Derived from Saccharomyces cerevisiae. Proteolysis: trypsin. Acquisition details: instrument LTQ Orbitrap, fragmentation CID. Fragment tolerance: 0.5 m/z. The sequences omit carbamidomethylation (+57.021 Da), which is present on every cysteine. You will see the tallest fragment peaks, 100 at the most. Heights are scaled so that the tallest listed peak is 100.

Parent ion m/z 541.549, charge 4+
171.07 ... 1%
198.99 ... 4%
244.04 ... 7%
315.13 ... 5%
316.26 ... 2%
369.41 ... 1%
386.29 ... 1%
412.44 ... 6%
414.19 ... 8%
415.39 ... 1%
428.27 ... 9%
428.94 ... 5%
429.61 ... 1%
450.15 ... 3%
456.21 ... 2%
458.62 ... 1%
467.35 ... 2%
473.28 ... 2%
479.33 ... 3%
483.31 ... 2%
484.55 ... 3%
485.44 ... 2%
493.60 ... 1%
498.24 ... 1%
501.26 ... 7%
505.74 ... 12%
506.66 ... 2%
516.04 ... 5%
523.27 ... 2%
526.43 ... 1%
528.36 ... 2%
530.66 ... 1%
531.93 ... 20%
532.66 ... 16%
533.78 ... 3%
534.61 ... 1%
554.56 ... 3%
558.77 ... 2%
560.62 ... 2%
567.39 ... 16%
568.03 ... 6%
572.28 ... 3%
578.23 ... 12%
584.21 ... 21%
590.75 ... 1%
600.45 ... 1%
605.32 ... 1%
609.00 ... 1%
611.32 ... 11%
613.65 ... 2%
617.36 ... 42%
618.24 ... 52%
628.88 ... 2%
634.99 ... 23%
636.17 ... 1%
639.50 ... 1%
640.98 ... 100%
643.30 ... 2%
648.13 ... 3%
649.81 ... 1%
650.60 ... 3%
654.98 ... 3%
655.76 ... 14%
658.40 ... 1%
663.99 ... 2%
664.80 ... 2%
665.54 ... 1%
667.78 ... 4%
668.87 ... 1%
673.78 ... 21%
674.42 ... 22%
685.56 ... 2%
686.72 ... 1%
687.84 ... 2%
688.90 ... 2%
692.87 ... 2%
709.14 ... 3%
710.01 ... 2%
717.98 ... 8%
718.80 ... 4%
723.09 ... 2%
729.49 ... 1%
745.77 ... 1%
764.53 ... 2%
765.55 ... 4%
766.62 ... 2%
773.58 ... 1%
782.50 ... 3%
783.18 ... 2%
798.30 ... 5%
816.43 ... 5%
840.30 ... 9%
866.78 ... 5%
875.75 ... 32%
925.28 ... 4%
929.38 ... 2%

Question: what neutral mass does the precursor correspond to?
2162.167 Da, calculated as (m/z − 1.00728) × 4.

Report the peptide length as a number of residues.
21 residues long.

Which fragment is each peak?
y9++	531.93
y10++	567.39
y11++	618.24
y12++	674.42
y13++	717.98
y14++	782.50
y15++	840.30
y16++	875.75
y16+++	584.21
y17+++	617.36
y18+++	640.98
b3	244.04
b4	315.13
b5	414.19
b9	816.43
y4-NH3	428.27
b5 M+1	415.39

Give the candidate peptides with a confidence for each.
  SGVAVADESLTAFNDLKLGKK (confident, 99%)

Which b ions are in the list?
b3, b4, b5 and b9.